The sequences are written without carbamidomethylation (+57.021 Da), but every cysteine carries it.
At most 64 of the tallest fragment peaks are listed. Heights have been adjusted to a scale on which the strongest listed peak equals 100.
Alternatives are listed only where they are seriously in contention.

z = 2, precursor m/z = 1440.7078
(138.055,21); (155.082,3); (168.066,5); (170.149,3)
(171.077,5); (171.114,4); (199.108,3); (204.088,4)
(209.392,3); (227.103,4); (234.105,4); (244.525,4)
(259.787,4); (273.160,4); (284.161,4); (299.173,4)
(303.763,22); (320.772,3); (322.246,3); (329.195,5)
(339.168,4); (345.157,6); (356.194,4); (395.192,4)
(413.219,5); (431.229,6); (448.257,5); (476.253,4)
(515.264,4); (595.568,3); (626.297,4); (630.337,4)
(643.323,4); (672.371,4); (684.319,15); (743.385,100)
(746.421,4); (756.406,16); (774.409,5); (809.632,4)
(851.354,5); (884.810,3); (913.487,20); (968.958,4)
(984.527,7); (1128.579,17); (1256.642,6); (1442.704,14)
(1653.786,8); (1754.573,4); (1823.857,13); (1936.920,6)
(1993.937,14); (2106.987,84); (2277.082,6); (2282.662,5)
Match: GFTGLQGLP(+15.99)GP(+15.99)P(+15.99)GPNGEQGSAGIP(+15.99)GPFGPR
How sure: 70%
Lower-ranked matches: something unlisted 30%
Assigned peaks: internal GP at 155.082 | internal P(+15.99)G at 171.077 | internal GL at 171.114 | internal P(+15.99)P(+15.99)-CO at 199.108 | internal P(+15.99)P(+15.99) at 227.103 | internal GLP(+15.99) at 284.161 | internal GLQ at 299.173 | y3 at 329.195 | b4-H2O at 345.157 | internal GLQG at 356.194 | a5 at 448.257 | b5 at 476.253 | y6 at 630.337 | b7-H2O at 643.323 | y7 at 743.385 | a8 at 746.421 | b8-H2O at 756.406 | b8 at 774.409 | y9 at 913.487 | y20^2 at 968.958 | y10 at 984.527 | y12 at 1128.579 | y13 at 1256.642 | y15 at 1442.704 | y17 at 1653.786 | y19 at 1823.857 | y20 at 1936.920 | y21 at 1993.937 | y22 at 2106.987 | y24 at 2277.082

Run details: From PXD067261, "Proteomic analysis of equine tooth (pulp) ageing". The sample was prepared from Equus caballus. Sample conditions: material: dental pulp of cheek tooth; extract: guanidine hydrochloride extract. Enzyme: trypsin. The instrument in this experiment was Q Exactive HF.